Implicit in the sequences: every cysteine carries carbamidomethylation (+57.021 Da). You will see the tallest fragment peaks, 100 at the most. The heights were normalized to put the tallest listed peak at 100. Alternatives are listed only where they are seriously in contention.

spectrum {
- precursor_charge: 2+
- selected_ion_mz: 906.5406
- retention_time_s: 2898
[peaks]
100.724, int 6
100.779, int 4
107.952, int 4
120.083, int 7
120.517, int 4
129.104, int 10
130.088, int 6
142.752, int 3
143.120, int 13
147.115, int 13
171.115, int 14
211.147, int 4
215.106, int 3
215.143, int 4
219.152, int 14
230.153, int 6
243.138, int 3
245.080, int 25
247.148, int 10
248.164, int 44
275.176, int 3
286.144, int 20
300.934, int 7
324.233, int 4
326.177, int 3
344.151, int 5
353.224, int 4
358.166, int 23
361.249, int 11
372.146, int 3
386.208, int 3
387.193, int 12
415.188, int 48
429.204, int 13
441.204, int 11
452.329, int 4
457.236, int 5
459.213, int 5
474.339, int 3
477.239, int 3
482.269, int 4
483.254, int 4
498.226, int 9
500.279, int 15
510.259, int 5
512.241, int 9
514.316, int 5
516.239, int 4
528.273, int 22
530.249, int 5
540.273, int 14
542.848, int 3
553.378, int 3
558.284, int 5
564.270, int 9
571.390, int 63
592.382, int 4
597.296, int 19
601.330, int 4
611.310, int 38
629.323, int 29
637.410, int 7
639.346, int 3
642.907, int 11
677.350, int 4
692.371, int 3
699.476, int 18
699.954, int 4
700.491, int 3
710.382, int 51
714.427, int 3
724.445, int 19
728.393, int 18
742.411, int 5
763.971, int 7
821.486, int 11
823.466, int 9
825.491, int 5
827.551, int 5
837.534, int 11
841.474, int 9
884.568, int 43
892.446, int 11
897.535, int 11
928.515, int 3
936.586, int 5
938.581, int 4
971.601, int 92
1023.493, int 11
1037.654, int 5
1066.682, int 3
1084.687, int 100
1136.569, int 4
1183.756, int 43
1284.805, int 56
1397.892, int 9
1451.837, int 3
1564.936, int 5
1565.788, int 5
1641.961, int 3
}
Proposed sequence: AVDELTVISGQKPLITK - very high, 99%
Modified residues: none; Elemental formula: C81H142N20O26; Intensity explained: 75%; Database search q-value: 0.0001; Neutral mass: 1811.067 Da; Stretches of unproven order: A1-V2, Q11-K12
Peaks accounted for: 129.104 (y1-H2O), 130.088 (y1-NH3), 143.120 (a2), 147.115 (y1), 171.115 (b2), 211.147 (int(PL)), 215.106 (int(VD)), 215.143 (int(LT)), 230.153 (y2-H2O), 243.138 (int(EL)), 245.080 (int(DE)), 248.164 (y2), 286.144 (b3), 324.233 (int(PLI)), 344.151 (int(VDE)), 358.166 (int(DEL)), 361.249 (y3), 386.208 (int(ISGQ)), 387.193 (a4), 415.188 (b4), 452.329 (int(KPLI)), 457.236 (int(VDEL)), 459.213 (int(DELT)), 474.339 (y4), 500.279 (a5), 510.259 (b5-H2O), 528.273 (b5), 542.848 (y10++), 553.378 (y5-H2O), 571.390 (y5), 592.382 (y11++), 601.330 (a6), 611.310 (b6-H2O), 629.323 (b6), 642.907 (y12++), 710.382 (b7-H2O), 728.393 (b7), 763.971 (y14++), 821.486 (y15++), 823.466 (b8-H2O), 827.551 (y7), 841.474 (b8), 884.568 (y8), 897.535 (prec-H2O++), 928.515 (b9), 971.601 (y9), 1066.682 (y10-H2O), 1084.687 (y10), 1183.756 (y11), 1284.805 (y12), 1397.892 (y13), 1451.837 (b14), 1641.961 (y15)

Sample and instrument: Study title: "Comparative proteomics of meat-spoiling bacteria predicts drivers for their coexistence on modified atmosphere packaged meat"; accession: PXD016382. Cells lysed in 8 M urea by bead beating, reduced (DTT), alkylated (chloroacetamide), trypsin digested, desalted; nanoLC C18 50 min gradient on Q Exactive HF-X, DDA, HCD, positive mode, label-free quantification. The digest was prepared with trypsin. These are HCD spectra acquired on Q Exactive HF-X.